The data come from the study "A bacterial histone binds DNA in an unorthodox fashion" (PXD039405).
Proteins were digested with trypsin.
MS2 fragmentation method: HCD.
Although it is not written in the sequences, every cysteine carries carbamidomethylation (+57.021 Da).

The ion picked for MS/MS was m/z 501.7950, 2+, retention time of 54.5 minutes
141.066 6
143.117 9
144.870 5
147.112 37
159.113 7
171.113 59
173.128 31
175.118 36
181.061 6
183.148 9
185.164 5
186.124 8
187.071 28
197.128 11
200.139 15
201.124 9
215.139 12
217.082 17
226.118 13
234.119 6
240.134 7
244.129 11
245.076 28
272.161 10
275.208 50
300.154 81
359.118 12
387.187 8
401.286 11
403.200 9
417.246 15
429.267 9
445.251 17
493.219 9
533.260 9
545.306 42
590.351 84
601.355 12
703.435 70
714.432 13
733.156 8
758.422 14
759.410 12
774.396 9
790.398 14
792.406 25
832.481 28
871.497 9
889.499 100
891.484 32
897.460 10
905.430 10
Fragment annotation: 143.117: a2, 147.112: y1, 171.113: b2, 173.128: internal IS-CO, 187.071: internal GE, 201.124: internal IS, 244.129: internal DK, 272.161: a3, 275.208: y2, 300.154: b3, 387.187: internal GEIS, 445.251: y8++, 590.351: y5, 703.435: y6, 832.481: y7, 871.497: y8-H2O, 889.499: y8
Top candidate: LGEISLDKK
Confidence in the match: 0.99
Next best: nothing close
Mods: none; Chemical formula: C44H79N11O15; Calculated mass: 1001.5757 Da; Mass error: -0.3 ppm; Intensity explained: 58%; Backbone bonds with an ion: 6 of 8; Organism: Bdellovibrio bacteriovorus; Precursor neutral mass: 1001.575 Da; Order not shown by the fragments: S5-D7